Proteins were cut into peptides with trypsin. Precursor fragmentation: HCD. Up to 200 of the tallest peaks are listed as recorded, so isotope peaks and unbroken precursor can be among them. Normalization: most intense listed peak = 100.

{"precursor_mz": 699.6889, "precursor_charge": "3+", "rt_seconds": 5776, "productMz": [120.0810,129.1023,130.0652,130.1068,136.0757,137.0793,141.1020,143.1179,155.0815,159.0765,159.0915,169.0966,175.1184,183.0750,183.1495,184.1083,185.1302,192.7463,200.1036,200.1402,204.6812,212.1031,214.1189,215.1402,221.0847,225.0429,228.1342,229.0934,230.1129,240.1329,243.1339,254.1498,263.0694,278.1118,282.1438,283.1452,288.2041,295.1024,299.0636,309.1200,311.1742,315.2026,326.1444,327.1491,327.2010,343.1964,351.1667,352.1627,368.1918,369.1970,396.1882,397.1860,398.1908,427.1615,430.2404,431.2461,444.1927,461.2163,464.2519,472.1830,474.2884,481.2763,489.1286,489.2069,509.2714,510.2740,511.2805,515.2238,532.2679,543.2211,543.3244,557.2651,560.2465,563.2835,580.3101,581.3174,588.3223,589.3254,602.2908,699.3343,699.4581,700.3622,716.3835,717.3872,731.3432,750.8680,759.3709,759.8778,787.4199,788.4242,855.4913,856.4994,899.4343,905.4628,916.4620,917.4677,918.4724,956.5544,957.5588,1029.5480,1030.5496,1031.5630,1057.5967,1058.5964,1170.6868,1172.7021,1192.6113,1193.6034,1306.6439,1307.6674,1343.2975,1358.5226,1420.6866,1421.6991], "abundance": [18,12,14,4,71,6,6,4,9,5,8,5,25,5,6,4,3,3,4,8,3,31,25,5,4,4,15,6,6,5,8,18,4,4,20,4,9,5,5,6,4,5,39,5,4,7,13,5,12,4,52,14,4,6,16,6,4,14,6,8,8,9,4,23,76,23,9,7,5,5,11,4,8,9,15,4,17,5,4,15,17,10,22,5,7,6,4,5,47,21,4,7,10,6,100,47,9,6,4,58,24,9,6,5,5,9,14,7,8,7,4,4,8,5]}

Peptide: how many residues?
Length: 18 residues.

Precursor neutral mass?
2096.045 Da, where the mass equals 3 times (m/z − 1.00728).

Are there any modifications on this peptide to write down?
Yes, the following: cyclisation to pyroglutamate on the N-terminus.

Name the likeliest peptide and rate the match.
(-17.03)-QAVNLAPNNYIEAQNWLR
Confidence: secure

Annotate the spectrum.
136.0757 immonium Y, 137.0793 immonium Y M+1, 141.1020 AP-CO internal, 155.0815 a2, 159.0915 immonium W, 169.0966 AP internal, 175.1184 y1, 183.0750 b2, 184.1083 PN-CO internal, 185.1302 LA internal, 200.1036 AQ internal, 200.1402 NL-CO internal, 212.1031 PN internal, 214.1189 VN internal, 215.1402 IE-CO internal, 228.1342 NL internal, 229.0934 NN internal, 243.1339 IE internal, 254.1498 a3, 278.1118 NY internal, 282.1438 b3, 283.1452 b3 M+1, 288.2041 y2, 326.1444 PNN internal, 327.1491 PNN internal M+1, 327.2010 VNL internal, 368.1918 a4, 369.1970 a4 M+1, 396.1882 b4, 474.2884 y3, 481.2763 a5, 489.2069 PNNY internal, 509.2714 b5, 510.2740 b5 M+1, 511.2805 b5 M+2, 563.2835 b6-NH3, 580.3101 b6, 581.3174 b6 M+1, 588.3223 y4, 589.3254 y4 M+1, 602.2908 PNNYI internal, 716.3835 y5, 717.3872 y5 M+1, 750.8680 y12-NH3^2+, 759.3709 y12^2+, 759.8778 y12^2+ M+1, 787.4199 y6, 788.4242 y6 M+1, 899.4343 y7-NH3, 905.4628 b9, 916.4620 y7, 917.4677 y7 M+1, 918.4724 y7 M+2, 1029.5480 y8, 1030.5496 y8 M+1, 1192.6113 y9, 1306.6439 y10, 1420.6866 y11, 1421.6991 y11 M+1

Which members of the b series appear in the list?
b2, b3, b4, b5, b6 and b9.

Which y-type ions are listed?
y1, y2, y3, y4, y5, y6, y7, y8, y9, y10, y11 and y12.